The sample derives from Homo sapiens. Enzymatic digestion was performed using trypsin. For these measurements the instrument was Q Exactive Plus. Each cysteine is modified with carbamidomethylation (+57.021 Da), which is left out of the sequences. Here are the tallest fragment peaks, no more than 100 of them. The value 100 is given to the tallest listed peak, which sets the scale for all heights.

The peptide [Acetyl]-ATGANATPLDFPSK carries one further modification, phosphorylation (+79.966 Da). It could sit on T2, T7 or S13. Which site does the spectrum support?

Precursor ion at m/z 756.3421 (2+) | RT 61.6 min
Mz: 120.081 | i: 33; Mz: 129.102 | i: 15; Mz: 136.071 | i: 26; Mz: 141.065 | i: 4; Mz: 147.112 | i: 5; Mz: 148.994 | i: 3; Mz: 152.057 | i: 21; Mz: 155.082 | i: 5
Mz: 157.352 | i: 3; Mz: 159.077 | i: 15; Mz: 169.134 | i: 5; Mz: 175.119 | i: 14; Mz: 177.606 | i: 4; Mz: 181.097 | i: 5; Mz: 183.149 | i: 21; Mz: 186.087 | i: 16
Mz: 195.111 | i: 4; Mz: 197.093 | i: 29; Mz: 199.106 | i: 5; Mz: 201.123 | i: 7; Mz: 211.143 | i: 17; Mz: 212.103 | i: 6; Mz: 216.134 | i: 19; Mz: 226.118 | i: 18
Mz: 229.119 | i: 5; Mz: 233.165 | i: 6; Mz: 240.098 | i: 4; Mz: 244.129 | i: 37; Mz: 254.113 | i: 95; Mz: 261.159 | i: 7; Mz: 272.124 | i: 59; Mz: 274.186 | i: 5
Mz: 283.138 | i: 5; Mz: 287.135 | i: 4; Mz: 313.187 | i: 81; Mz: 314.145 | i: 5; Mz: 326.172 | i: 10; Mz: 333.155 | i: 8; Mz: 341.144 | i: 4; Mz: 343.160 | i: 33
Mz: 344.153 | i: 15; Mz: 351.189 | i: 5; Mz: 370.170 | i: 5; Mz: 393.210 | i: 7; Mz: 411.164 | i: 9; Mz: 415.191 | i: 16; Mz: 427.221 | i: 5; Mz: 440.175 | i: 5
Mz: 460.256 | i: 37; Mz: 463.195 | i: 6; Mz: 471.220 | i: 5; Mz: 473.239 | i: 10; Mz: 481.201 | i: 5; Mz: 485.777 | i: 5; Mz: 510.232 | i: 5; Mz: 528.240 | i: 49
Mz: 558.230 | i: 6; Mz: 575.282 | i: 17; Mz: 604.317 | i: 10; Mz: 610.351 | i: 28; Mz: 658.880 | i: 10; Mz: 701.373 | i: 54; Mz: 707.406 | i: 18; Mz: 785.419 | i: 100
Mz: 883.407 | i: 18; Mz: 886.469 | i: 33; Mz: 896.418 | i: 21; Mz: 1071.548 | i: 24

Localization to S13 is in line with y3 at 411.164 and y4 at 558.230; localization to T7 is not. Checked against b3 at 272.124, b4 at 343.160 and b6 at 528.240: S13 fits, no fit for T2. site: S13 | peptide: [Acetyl]-ATGANATPLDFPS[Phospho]K.

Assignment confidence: 99%
Fragment matches: 785.42 [y7-H3PO4] | 254.11 [b3-H2O] | 313.19 [y3-H3PO4] | 272.12 [b3] | 528.24 [b6] | 244.13 [a3] | 460.26 [y4-H3PO4] | 886.47 [y8-H3PO4] | 343.16 [b4] | 120.08 [Imm-F] | 197.09 [b2-H2O] | 1071.55 [y10-H3PO4] | 183.15 [internal PL-CO] | 216.13 [y2-H3PO4] | 211.14 [internal PL] | 575.28 [y5-H3PO4] | 186.09 [internal AN] | 344.15 [internal TGAN] | 159.08 [internal TG] | 129.10 [y1-H2O] | 473.24 [internal PLDF] | 326.17 [internal PLD] | 411.16 [y3] | 201.12 [internal LD-CO] | 393.21 [y7-H3PO4 2+] | 558.23 [y4] | 147.11 [y1] | 510.23 [b6-H2O] | 440.18 [b5-NH3] | 229.12 [internal LD] | 427.22 [internal TPLD] | 314.15 [internal GANA] | 181.10 [internal TP-H2O] | 199.11 [internal TP] | 141.07 [internal TG-H2O] | 287.14 [internal NAT]